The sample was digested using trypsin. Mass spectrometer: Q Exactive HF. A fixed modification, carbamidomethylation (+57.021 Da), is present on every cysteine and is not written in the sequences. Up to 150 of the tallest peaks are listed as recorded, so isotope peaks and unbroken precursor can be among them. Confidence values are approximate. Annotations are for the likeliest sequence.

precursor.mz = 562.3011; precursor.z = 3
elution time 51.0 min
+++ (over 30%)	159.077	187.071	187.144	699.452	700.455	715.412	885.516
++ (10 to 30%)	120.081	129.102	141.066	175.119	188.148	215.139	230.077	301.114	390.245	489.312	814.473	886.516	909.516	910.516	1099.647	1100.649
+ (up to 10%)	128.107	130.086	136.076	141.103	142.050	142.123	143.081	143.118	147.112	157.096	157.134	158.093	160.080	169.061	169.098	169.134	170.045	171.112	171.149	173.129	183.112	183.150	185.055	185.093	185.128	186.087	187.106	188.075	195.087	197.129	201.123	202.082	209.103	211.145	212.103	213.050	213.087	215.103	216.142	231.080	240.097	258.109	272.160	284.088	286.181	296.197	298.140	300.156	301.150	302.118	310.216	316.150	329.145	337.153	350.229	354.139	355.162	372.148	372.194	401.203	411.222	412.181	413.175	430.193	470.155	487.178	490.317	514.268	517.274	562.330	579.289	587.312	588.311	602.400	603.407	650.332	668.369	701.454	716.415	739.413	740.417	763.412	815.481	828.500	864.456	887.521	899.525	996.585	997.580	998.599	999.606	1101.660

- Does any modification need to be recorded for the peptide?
  Nope.

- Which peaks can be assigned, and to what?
  * 175.119 = y1 +R
* 390.245 = y3 +SK
* 489.312 = y4 +V
* 602.400 = y5 +L
* 699.452 = y6 +P
* 350.229 = y6++
* 814.473 = y7 +D
* 885.516 = y8 +A
* 998.599 = y9 +I
* 1099.647 = y10 +T
* 187.071 = b2 +DA
* 258.109 = b3 +A
* 372.148 = b4 +N
* 487.178 = b5 +D
* 158.093 = y1-NH3
* 169.061 = b2-H2O
* 240.097 = b3-H2O
* 354.139 = b4-H2O
* 470.155 = b5-NH3
* 159.077 = a2
* 143.081 = int. AA
* 157.134 = int. IA-CO
* 169.098 = int. VS-H2O
* 173.129 = int. VT-CO
* 183.112 = int. VT-H2O
* 183.150 = int. PL-CO
* 185.093 = int. DP-CO
* 185.128 = int. IA
* 186.087 = int. AN
* 187.106 = int. VS
* 187.144 = int. TI-CO
* 197.129 = int. TI-H2O
* 201.123 = int. VT
* 202.082 = int. ND-CO
* 211.145 = int. PL
* 213.087 = int. DP
* 215.103 = int. DV
* 215.139 = int. TI
* 230.077 = int. ND
* 298.140 = int. DVT-H2O
* 300.156 = int. IAD
* 301.114 = int. AND
* 316.150 = int. DVT
* 329.145 = int. NDV
* 401.203 = int. TIAD
* 430.193 = int. NDVT
* 160.080 = a2 13C
* 188.075 = b2 13C
* 188.148 = int. TI-CO 13C
* 216.142 = int. TI 13C
* 231.080 = int. ND 13C
* 302.118 = int. AND 13C
* 490.317 = y4 13C
* 603.407 = y5 13C
* 700.455 = y6 13C
* 701.454 = y6 13C2
* 815.481 = y7 13C
* 886.516 = y8 13C
* 887.521 = y8 13C2
* 999.606 = y9 13C
* 1100.649 = y10 13C
* 1101.660 = y10 13C2

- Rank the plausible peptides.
  DAANDVTIADPLVSKR (0.99)